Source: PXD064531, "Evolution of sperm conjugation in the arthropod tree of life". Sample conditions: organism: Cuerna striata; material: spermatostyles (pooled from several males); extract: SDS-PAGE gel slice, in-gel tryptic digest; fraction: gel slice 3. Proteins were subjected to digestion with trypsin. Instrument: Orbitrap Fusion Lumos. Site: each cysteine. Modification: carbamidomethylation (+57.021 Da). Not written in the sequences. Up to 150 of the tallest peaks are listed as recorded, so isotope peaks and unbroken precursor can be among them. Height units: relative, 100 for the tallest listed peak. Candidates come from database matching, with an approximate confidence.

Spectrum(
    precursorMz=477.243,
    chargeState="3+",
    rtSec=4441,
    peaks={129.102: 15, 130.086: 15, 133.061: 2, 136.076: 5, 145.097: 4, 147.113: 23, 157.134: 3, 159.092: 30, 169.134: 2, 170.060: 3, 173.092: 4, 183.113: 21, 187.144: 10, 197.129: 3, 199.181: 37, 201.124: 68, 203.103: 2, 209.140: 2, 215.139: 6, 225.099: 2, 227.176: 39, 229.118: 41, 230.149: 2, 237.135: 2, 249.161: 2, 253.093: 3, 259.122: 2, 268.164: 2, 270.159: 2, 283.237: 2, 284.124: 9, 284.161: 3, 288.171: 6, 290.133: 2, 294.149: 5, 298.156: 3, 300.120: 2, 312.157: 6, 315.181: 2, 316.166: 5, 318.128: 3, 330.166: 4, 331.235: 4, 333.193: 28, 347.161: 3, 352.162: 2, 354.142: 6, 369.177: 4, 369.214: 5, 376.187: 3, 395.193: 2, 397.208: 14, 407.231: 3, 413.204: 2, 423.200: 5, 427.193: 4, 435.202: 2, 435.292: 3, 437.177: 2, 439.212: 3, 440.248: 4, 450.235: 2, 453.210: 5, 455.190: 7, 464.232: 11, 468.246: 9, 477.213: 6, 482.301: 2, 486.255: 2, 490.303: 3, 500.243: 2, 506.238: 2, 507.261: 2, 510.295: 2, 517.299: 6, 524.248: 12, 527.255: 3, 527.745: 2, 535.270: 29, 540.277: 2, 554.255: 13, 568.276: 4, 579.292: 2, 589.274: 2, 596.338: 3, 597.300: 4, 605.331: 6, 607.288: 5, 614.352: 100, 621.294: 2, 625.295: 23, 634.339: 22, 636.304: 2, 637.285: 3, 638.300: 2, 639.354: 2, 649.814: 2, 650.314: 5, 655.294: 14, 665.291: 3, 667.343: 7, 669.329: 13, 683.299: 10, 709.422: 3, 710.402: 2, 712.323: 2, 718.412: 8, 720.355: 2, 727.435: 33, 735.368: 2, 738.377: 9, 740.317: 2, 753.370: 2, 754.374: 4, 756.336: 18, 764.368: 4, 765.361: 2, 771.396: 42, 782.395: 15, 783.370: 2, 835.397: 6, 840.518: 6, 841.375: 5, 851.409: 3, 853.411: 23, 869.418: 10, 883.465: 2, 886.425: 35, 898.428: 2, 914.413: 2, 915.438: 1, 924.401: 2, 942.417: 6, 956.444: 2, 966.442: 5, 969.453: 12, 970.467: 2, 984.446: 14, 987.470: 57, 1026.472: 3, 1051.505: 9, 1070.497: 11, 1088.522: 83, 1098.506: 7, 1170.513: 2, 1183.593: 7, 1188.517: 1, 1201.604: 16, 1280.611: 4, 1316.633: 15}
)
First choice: LDLTTDHVAMWK
Confidence: 99%
Modified residues: none
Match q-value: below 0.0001
Order taken from the database: none
Fragment annotation:
* 1088.522 = y9
* 201.124 = a2
* 987.470 = y8
* 771.396 = y6
* 229.118 = b2
* 886.425 = y7
* 159.092 = imm. W
* 535.270 = y4
* 333.193 = y2
* 147.113 = y1
* 634.339 = y5
* 1201.604 = y10
* 129.102 = y1-H2O
* 1316.633 = y11
* 130.086 = y1-NH3
* 969.453 = y8-H2O
* 464.232 = y3
* 187.144 = int. LT-CO
* 455.190 = int. TTDH
* 1183.593 = y10-H2O
* 312.157 = int. DLT-H2O
* 354.142 = int. TDH
* 215.139 = int. LT
* 423.200 = int. DHVA
* 316.166 = y2-NH3
* 453.210 = int. TDHV
* 754.374 = y6-NH3
* 330.166 = int. DLT
* 197.129 = int. LT-H2O
* 253.093 = int. DH
* 439.212 = int. HVAM
* 318.128 = int. MW
* 315.181 = y2-H2O
* 237.135 = int. HV
* 649.814 = y11-H2O 2+
* 352.162 = int. DHV
* 203.103 = int. TT
* 290.133 = int. MW-CO
* 435.202 = y7-NH3 2+
* 225.099 = int. DH-CO
* 209.140 = int. HV-CO